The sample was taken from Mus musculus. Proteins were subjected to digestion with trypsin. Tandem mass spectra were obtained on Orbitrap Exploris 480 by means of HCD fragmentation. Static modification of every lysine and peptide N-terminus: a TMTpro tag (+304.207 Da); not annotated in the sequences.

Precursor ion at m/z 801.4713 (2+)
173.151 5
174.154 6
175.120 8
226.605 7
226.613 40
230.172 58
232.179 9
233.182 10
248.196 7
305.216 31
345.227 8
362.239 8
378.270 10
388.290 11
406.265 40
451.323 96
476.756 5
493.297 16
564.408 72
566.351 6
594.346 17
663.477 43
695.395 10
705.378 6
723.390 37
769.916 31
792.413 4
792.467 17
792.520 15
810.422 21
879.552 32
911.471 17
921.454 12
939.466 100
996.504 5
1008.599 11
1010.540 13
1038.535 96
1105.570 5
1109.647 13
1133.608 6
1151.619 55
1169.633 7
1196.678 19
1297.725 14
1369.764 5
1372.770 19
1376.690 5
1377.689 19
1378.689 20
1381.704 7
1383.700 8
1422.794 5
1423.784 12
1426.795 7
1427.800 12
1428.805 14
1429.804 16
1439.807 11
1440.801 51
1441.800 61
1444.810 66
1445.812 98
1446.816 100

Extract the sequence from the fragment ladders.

The precursor at m/z 801.4713 with charge 2+ has a neutral mass of 1600.928 Da.

y ions: C-terminus first, starting mass water plus a proton (19.018):
y1 451.323: +432.305 = K(+304.21)
y2 564.408: +113.085 = L/I
y3 663.477: +99.069 = V
y4 792.520: +129.043 = E
y5 879.552: +87.032 = S
y6 1008.599: +129.047 = E
y7 1109.647: +101.048 = T
y8 1196.678: +87.031 = S
Delta mass, final y ion to intact peptide (MH+): 405.26 = T with the terminal +304.21

b series from the N-terminal end, starting value H+ (1.007):
b1 406.265: +405.258 = T with the terminal +304.21
b2 493.297: +87.032 = S
b3 594.346: +101.049 = T
b4 723.390: +129.044 = E
b5 810.422: +87.032 = S
b6 939.466: +129.044 = E
b7 1038.535: +99.069 = V
b8 1151.619: +113.084 = L/I
Remaining mass between the last b ion and MH+ - H2O: 432.31 = K(+304.21)

The peptide in the match is TSTESEVLK, at 1600.917 Da by calculation. Telling L from I takes more than these masses.

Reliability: 0.99
Peaks accounted for:
- tag ion, 305.216
- a1, 378.270
- b1, 406.265
- y1, 451.323
- b2, 493.297
- y2, 564.408
- a3, 566.351
- b3, 594.346
- y3, 663.477
- a4, 695.395
- b4-H2O, 705.378
- b4, 723.390
- b5-H2O, 792.413
- prec-H2O 2+, 792.467
- y4, 792.520
- b5, 810.422
- y5, 879.552
- a6, 911.471
- b6-H2O, 921.454
- b6, 939.466
- y6, 1008.599
- a7, 1010.540
- b7, 1038.535
- y7, 1109.647
- b8-H2O, 1133.608
- b8, 1151.619
- y8, 1196.678